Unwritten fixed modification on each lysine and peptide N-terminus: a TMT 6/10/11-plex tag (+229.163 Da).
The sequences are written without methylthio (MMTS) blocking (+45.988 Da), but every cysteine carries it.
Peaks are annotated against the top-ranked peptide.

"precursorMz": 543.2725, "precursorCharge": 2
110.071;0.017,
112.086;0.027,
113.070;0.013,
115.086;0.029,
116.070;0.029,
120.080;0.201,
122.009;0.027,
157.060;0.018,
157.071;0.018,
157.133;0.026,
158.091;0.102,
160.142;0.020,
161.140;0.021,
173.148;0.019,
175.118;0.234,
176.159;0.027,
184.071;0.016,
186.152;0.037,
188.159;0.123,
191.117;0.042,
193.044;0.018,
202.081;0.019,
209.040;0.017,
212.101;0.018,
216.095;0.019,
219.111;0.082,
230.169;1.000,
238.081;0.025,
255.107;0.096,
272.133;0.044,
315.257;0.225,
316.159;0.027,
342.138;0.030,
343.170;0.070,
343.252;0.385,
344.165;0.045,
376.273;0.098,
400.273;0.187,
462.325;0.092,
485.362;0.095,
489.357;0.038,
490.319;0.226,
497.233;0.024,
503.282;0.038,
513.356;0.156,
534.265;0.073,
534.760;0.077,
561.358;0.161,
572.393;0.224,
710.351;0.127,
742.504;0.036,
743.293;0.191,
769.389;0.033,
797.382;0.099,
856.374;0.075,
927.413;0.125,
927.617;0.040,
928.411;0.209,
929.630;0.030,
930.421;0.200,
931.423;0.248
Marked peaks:
y1 +R 175.118
y6 743.293
b1 +L 343.252
b2 +F 490.319
b3 +A 561.358
b4 +C 710.351
b5 +S 797.382
y1-NH3 158.091
y2-NH3 272.133
a1 315.257
a2 462.325
a5 769.389
parent-H2O^2 534.265
parent-NH3^2 534.760
immonium R-NH3 112.086
immonium F 120.080
tag ion 230.169
Peptide: LFACSNR
ID confidence: 0.98
Calculated monoisotopic mass: 1084.5361 Da | Error: -5.2 ppm | Intensity explained: 54% | Bonds covered: 6 of 6 | Observed mass: 1084.530 Da

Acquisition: Organisms in this study: Mus musculus and Rattus norvegicus. Proteolysis was carried out with trypsin. For these measurements the instrument was Q Exactive HF.